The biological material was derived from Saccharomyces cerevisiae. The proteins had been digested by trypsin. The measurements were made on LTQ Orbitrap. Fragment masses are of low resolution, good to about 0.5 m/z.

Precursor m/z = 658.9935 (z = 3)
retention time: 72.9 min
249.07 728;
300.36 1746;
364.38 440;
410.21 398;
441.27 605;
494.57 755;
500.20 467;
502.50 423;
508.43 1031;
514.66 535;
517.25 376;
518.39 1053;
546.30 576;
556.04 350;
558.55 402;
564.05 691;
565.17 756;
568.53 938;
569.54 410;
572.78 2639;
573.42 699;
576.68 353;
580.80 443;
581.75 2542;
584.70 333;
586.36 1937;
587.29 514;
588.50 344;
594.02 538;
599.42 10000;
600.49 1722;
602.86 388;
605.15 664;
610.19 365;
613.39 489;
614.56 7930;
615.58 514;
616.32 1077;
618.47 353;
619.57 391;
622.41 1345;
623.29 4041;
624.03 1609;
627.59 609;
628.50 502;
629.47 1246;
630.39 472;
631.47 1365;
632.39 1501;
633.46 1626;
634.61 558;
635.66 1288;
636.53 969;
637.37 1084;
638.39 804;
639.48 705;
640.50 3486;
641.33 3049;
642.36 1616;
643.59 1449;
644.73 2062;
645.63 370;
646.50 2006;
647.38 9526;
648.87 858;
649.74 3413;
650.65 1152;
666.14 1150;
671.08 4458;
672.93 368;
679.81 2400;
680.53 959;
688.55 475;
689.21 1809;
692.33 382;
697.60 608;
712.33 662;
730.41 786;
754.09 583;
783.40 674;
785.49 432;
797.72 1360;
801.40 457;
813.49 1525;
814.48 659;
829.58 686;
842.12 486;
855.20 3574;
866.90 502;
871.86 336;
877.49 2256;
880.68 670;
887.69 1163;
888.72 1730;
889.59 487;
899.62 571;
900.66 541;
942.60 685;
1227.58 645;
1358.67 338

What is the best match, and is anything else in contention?
EHDSLQHWETIPGLQGK, confident

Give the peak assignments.
599.42  y6
300.36  y6^2
712.33  y7
813.49  y8
942.60  y9
633.46  y11^2
697.60  y12^2
754.09  y13^2
797.72  y14^2
855.20  y15^2
616.32  y16^3
517.25  b8^2
581.75  b9^2
632.39  b10^2
249.07  b2-H2O
692.33  b6-H2O
508.43  b8-H2O^2
572.78  b9-H2O^2
623.29  b10-H2O^2
679.81  b11-H2O^2
877.49  b15-H2O^2
600.49  y6 13C
814.48  y8 13C

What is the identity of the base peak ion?
Ion y6 is the peak at m/z 599.42: the last 6 residues (PGLQGK), charge 1+.